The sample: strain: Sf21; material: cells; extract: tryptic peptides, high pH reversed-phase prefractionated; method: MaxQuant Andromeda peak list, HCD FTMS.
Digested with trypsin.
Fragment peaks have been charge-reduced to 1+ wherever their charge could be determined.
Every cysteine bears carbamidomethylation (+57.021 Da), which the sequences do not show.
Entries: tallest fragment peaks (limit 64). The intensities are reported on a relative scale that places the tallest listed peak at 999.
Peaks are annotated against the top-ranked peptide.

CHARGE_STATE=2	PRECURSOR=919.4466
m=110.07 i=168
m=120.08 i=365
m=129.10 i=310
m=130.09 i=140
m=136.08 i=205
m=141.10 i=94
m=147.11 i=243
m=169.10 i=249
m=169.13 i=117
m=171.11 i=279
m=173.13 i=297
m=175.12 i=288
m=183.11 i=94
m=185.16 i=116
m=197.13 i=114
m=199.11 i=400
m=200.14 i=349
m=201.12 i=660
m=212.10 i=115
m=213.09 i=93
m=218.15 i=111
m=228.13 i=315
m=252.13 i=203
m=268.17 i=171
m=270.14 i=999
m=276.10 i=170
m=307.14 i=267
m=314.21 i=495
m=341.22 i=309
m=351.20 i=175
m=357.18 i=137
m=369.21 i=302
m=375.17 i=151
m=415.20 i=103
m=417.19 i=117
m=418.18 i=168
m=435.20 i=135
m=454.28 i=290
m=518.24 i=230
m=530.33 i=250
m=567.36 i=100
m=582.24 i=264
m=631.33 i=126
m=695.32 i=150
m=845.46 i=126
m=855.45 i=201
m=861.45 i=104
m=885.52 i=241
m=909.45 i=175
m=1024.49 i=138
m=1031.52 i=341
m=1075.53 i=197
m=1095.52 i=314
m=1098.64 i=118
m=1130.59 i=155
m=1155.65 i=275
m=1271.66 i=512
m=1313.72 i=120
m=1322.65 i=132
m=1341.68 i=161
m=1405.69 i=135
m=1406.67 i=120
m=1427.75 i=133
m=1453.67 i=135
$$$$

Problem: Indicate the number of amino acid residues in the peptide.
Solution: Length: 16 residues.

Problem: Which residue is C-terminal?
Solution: Lysine (K).

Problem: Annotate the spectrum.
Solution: 147.11 (y1), 307.14 (y2), 435.20 (y3), 582.24 (y4), 695.32 (y5), 909.45 (y7), 1024.49 (y8), 1095.52 (y9), 1322.65 (y11), 199.11 (b2), 270.14 (b3), 369.21 (b4), 129.10 (y1-H2O), 130.09 (y1-NH3), 417.19 (y3-H2O), 418.18 (y3-NH3), 518.24 (y4-CH4SO), 631.33 (y5-CH4SO), 845.46 (y7-CH4SO), 1031.52 (y9-CH4SO), 1130.59 (y10-CH4SO), 1405.69 (y12-CH4SO), 252.13 (b3-H2O), 351.20 (b4-H2O), 171.11 (a2), 341.22 (a4), 268.17 (internal-PAV), 375.17 (internal-VM(ox)Q), 415.20 (internal-PAVM(ox))

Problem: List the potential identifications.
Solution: TPAVM(ox)QVADTLLM(ox)QCK (almost certain)

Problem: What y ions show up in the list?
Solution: y1, y2, y3, y4, y5, y7, y8, y9 and y11.

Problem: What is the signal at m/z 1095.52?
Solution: The ion y9 accounts for m/z 1095.52: the last 9 residues (ADTLLMQCK), charge 1+.

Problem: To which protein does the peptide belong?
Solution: Integrator complex subunit 1 isoform X1 (LOC118275732, A0A9R0EVC6, Spodoptera frugiperda), residues 1345 to 1360 (other genes whose proteins hold it: 1).